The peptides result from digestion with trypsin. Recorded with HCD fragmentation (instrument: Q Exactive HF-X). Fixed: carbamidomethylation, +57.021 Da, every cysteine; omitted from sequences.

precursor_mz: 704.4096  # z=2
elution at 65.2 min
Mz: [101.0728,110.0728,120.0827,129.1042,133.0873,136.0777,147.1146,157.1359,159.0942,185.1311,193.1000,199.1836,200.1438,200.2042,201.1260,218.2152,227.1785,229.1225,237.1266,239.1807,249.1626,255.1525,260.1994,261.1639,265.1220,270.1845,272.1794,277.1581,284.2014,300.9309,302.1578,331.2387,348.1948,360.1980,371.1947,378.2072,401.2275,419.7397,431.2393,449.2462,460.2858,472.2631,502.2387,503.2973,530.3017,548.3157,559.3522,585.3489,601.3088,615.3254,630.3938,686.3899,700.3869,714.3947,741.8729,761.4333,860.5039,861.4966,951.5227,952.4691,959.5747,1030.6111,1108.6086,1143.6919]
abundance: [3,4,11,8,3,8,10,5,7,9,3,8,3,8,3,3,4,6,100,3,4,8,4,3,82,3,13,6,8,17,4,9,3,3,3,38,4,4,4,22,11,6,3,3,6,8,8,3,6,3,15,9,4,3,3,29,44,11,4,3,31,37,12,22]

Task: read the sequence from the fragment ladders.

Precursor m/z 704.4096, charge 2+, neutral mass 1406.805 Da.

y series from the C-terminal end, starting value H2O + H+ (19.018):
y1 147.1146: +128.0968 = K
y2 260.1994: +113.0848 = L/I
y3 331.2387: +71.0393 = A
y4 460.2858: +129.0471 = E
y5 559.3522: +99.0664 = V
y6 630.3938: +71.0416 = A
y7 761.4333: +131.0395 = M
y8 860.5039: +99.0706 = V
y9 959.5747: +99.0708 = V
y10 1030.6111: +71.0364 = A
y11 1143.6919: +113.0808 = L/I
Gap between the last y ion and the whole peptide (MH+): 264.12 = a gap that fits T + Y (order open)

From the N-terminus, the b series, with one proton (1.007) as its origin:
b2 265.1220: +264.1147 = a gap that fits T + Y (order open)
b3 378.2072: +113.0852 = L/I
b4 449.2462: +71.0390 = A
b5 548.3157: +99.0695 = V

So far the sequence reads [264.1147]LAVVMAVEALK, with masses in place of the unread parts. Leu and Ile weigh the same, so both are written L.

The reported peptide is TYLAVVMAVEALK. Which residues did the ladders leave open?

The gap of 264.1147 is TY, calculated 264.111.
The peptide's calculated mass is 1406.784 Da.

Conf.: high, 99%
Ions assigned:
| m/z | ion |
|---|---|
| 237.13 | a2 |
| 265.12 | b2 |
| 860.50 | y8 |
| 378.21 | b3 |
| 1030.61 | y10 |
| 959.57 | y9 |
| 761.43 | y7 |
| 1143.69 | y11 |
| 449.25 | b4 |
| 630.39 | y6 |
| 460.29 | y4 |
| 147.11 | y1 |
| 185.13 | int LA |
| 331.24 | y3 |
| 559.35 | y5 |
| 129.10 | y1-H2O |
| 548.32 | b5 |
| 136.08 | immonium Y |
| 284.20 | int LAV |
| 277.16 | int YL |
| 229.12 | int VE |
| 530.30 | b5-H2O |
| 157.14 | int LA-CO |
| 401.23 | int AVVM |
| 302.16 | int VMA |
| 431.24 | b4-H2O |
| 249.16 | int YL-CO |
| 260.20 | y2 |
| 360.20 | b3-H2O |
| 270.18 | int AVV |
| 371.19 | int AVEA |
| 348.19 | int YLA |
| 201.13 | int VE-CO |